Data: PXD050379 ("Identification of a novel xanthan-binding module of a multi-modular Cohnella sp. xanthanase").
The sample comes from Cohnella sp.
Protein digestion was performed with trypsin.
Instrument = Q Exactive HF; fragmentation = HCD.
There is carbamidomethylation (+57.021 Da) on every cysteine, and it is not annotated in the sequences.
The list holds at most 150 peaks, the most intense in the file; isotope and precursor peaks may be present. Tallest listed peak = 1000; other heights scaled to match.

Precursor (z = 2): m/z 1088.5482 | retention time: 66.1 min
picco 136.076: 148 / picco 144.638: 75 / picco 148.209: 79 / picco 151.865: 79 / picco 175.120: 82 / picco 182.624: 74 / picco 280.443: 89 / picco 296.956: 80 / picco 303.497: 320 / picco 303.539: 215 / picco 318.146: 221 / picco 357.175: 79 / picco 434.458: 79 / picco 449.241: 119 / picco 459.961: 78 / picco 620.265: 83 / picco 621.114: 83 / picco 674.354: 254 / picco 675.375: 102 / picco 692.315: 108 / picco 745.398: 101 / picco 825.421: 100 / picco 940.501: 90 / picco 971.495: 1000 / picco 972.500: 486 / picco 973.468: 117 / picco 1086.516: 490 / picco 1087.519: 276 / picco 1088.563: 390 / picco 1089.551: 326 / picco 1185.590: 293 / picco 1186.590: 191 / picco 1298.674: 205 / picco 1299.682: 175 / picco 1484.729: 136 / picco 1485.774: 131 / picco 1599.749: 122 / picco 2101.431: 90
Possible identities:
  ATYLQDWLVDPEAPLAW(+31.99)R [0.85]
Mods: dioxidation on W17
Monoisotopic mass: 2175.0637 Da
Measured neutral mass: 2175.082 Da
Matched peaks:
ion	m/z
imm Y	136.08
y1	175.12
b3-H2O	318.15
int. LQD	357.18
b4	449.24
y5	674.35
b6	692.32
y6	745.40
y8	971.50
y8 M+1	972.50
b8-H2O	973.47
y9	1086.52
y9 M+1	1087.52
y10	1185.59
y10 M+1	1186.59
y11	1298.67
y11 M+1	1299.68
y12	1484.73
b14	1599.75